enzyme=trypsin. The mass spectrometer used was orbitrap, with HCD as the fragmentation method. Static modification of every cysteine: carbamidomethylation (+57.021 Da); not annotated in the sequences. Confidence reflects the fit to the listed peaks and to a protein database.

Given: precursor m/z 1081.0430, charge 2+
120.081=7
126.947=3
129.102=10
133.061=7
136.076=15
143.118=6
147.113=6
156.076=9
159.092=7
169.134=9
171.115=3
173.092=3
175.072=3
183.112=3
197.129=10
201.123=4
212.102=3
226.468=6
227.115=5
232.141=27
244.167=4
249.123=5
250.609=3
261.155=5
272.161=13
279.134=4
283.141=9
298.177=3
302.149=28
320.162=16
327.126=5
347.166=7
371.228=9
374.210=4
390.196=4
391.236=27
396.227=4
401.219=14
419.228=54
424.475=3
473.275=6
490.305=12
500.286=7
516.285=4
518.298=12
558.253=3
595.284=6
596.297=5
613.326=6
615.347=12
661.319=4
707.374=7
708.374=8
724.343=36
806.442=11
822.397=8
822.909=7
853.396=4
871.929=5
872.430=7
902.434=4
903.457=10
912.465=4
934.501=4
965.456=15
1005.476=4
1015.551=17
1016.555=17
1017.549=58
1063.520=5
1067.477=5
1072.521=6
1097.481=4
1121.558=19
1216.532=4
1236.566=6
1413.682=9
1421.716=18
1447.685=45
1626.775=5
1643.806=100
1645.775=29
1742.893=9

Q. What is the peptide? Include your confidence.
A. FTAVVPVPNDGVGAEITFN[Deamidated]GR (confidence 0.99)

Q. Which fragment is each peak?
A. 232.141 y2; 347.166 y3; 595.284 y5; 708.374 y6; 965.456 y9; 1121.558 y11; 1236.566 y12; 1447.685 y14; 724.343 y14(2+); 1643.806 y16; 822.397 y16(2+); 1742.893 y17; 871.929 y17(2+); 249.123 b2; 320.162 b3; 419.228 b4; 518.298 b5; 615.347 b6; 1626.775 y16-NH3; 912.465 y18-H2O(2+); 302.149 b3-H2O; 401.219 b4-H2O; 500.286 b5-H2O; 391.236 a4; 490.305 a5; 1072.521 precursor-NH3(2+); 143.118 AV-CO internal; 169.134 VP-CO internal; 171.115 AV internal; 173.092 TA internal; 197.129 VP internal; 212.102 PN internal; 272.161 TAV internal; 371.228 TAVV internal; 120.081 imm. F; 872.430 y17(2+) iso1

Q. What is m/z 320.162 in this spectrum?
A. That peak, m/z 320.162, is b3: the first 3 residues (FTA), charge 1+.

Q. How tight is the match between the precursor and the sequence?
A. With a calculated m/z of 1081.0498, the error comes to -6.3 ppm.

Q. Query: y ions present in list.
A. y2, y3, y5, y6, y9, y11, y12, y14, y16 and y17.